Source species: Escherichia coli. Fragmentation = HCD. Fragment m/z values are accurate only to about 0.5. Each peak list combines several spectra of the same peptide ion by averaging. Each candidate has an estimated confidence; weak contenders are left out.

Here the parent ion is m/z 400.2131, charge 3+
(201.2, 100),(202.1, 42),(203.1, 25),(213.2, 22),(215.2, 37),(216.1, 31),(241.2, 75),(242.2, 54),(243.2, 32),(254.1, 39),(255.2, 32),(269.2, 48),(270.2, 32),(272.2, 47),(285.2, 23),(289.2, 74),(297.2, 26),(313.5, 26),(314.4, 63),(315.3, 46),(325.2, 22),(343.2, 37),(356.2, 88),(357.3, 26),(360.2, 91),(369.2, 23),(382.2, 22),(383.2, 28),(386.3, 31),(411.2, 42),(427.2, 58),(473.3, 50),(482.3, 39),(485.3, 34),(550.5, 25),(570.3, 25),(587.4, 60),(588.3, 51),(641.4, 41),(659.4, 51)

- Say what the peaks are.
  289.2 y2 +NR, 360.2 y3 +A, 473.3 y4 +L, 659.4 y6 +AD, 356.2 b3 +E[Glu->pyro-Glu]IM, 427.2 b4 +A, 570.3 y5-H2O, 297.2 b6-H2O++, 357.3 b3 M+1

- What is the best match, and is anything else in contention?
  E[Glu->pyro-Glu]IMALADLANR - 99%

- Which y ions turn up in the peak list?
  y2, y3, y4 and y6.

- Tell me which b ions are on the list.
  b3 and b4.

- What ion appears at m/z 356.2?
  The peak at m/z 356.2 belongs to b3, i.e. the first 3 residues (EIM), charge 1+.

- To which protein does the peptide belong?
  Methionine--tRNA ligase (metG, P00959), residues 444 to 454.